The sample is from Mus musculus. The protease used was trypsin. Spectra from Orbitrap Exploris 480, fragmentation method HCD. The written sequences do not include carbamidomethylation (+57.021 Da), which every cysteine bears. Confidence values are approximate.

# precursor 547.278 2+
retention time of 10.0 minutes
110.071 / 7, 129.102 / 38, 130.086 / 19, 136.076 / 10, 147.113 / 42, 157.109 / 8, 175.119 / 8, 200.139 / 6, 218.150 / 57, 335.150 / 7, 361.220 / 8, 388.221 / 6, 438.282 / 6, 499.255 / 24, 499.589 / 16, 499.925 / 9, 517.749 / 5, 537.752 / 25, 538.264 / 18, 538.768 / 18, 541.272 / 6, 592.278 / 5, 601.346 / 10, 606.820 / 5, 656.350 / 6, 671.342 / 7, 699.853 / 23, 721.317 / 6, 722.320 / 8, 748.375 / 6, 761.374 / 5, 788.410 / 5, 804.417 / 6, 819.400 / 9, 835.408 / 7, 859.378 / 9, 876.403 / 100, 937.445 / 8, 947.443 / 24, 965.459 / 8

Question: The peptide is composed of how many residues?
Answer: Residues: 9.

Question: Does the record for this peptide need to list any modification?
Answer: No modification to report.

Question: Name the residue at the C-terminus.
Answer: Lysine (K)

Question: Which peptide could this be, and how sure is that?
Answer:
1. RPLAYCDAK | 0.99

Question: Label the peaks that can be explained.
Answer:
147.113  y1
218.150  y2
937.445  y8
438.282  b4
601.346  b5
761.374  b6
876.403  b7
947.443  b8
129.102  y1-18
130.086  y1-17
200.139  y2-18
859.378  b7-17
538.768  prec-17(2+)
136.076  Imm-Y

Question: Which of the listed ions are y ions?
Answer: y1, y2 and y8.

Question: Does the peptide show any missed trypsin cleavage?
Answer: There are none.

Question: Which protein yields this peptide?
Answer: Annexin A6 (Anxa6, P14824), residues 91 to 99 (shared; other genes: 1).

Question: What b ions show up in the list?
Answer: b4, b5, b6, b7 and b8.